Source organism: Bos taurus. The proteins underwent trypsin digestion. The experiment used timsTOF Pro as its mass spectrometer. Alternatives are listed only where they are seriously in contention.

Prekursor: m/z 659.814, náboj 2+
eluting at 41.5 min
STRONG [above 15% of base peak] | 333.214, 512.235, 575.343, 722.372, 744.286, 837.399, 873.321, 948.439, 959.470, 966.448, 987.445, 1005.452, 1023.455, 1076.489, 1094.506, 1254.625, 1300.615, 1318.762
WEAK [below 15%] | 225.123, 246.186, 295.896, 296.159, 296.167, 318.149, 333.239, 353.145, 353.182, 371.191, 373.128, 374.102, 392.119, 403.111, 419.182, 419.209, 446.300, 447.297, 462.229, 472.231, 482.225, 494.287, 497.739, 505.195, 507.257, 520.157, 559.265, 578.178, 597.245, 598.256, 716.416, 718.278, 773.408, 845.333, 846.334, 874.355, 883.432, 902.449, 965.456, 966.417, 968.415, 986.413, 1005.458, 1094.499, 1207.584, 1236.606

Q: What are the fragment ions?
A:
y2	246.186
y3	333.214
y4	446.300
y5	575.343
y6	722.372
y7	837.399
y7++	419.209
y8	966.448
y9	1023.455
y9++	512.235
y10	1094.506
y11	1207.584
b2	225.123
b3	296.159
b4	353.182
b5	482.225
b6	597.245
b7	744.286
b8	873.321
b9	986.413
y7-CH4SO	773.408
y8-CH4SO	902.449
y8-H2O	948.439
y9-CH4SO	959.470
y9-H2O	1005.458
y10-H2O	1076.489
b9-H2O	968.415
a8	845.333
internal LAGE	371.191
internal DM(ox)EI	505.195

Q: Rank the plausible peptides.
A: (pyro)-QLAGEDM(ox)EISVK
Conf.: 99%